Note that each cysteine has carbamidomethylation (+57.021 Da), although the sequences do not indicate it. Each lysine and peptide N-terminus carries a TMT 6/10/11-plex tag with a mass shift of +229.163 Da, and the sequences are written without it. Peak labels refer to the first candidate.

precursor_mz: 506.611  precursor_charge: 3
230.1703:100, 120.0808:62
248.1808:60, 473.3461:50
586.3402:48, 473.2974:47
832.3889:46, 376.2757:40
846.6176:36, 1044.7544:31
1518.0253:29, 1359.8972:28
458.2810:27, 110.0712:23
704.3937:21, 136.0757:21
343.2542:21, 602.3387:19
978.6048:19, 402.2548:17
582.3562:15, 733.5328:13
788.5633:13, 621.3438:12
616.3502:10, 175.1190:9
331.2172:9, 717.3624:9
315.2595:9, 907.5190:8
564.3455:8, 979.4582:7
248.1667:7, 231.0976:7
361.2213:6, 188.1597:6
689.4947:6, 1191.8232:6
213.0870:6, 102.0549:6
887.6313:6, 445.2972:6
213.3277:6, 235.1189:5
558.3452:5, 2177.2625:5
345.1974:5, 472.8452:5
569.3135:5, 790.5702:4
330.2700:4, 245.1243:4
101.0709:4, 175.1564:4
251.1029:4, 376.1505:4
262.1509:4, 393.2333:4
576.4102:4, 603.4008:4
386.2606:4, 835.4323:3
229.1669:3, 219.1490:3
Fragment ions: y1 +R 175.1190 | y2 +S 262.1509 | y3 +V 361.2213 | y6 +TEI 704.3937 | y7 +M 835.4323 | b1 +L 343.2542 | b2 +D 458.2810 | b3 +Q 586.3402 | y2-NH3 245.1243 | b3-NH3 569.3135 | a1 315.2595 | a3 558.3452 | imm. Q 101.0709 | imm. E 102.0549 | cleaved tag 230.1703
Peptide call: LDQPMTEIVSR, 0.99
Mods: only the fixed ones; Calculated mass: 1516.8122 Da; Share of listed intensity explained: 27%; Cleavages seen: 8 of 10; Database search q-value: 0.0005; Neutral mass: 1516.811 Da

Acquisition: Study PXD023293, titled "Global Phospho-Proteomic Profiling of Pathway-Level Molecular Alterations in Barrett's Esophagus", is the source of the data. The sample was sourced from Homo sapiens. Experimental condition: material: esophageal biopsy; multiplexed: Barrett's esophagus, paired adjacent normal and non-Barrett's control biopsies. Proteins were subjected to digestion with trypsin. Recorded on Q Exactive HF-X. The peak lists were processed by MaxQuant, which moves fragments of known charge to their 1+ m/z.